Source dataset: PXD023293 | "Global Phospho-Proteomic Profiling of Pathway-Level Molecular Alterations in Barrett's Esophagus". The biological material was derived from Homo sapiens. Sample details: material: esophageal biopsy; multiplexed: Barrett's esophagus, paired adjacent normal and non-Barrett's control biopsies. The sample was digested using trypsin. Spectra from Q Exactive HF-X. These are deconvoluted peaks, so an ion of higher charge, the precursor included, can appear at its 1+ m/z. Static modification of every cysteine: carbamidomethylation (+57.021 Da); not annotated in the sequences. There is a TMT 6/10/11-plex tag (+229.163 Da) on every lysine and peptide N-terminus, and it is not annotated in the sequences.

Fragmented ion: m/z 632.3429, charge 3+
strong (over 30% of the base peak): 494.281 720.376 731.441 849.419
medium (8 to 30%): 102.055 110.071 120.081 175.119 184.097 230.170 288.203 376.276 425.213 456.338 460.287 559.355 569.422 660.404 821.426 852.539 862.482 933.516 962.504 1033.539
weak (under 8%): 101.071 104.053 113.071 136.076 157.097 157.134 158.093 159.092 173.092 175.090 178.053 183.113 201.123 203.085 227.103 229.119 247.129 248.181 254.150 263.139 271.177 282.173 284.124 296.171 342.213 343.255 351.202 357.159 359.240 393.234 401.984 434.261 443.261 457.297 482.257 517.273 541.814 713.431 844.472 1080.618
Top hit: YTPEEIAMATVTALR - confident
Molecular formula: C81[13C]4H140N19[15N]O26S
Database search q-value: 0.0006
Protein match: Fructose-bisphosphate aldolase C (ALDOC, P09972)
Protein positions: 244-258
Neutral mass: 1894.007 Da
Order taken from the database: P3-E4
Assigned peaks:
102.055,immonium E
104.053,immonium M
136.076,immonium Y
158.093,y1-17
173.092,internal AT
175.090,internal AM-28
175.119,y1
183.113,internal TV-18
201.123,internal TV
203.085,internal AM
227.103,internal PE
230.170,tag ion
271.177,y2-17
288.203,y2
342.213,y3-17
359.240,y3
393.234,b1
443.261,y4-17
460.287,y4
494.281,b2
559.355,y5
660.404,y6
713.431,y7-18
720.376,b4
731.441,y7
821.426,a5
844.472,y8-18
849.419,b5
862.482,y8
933.516,y9
962.504,b6
1033.539,b7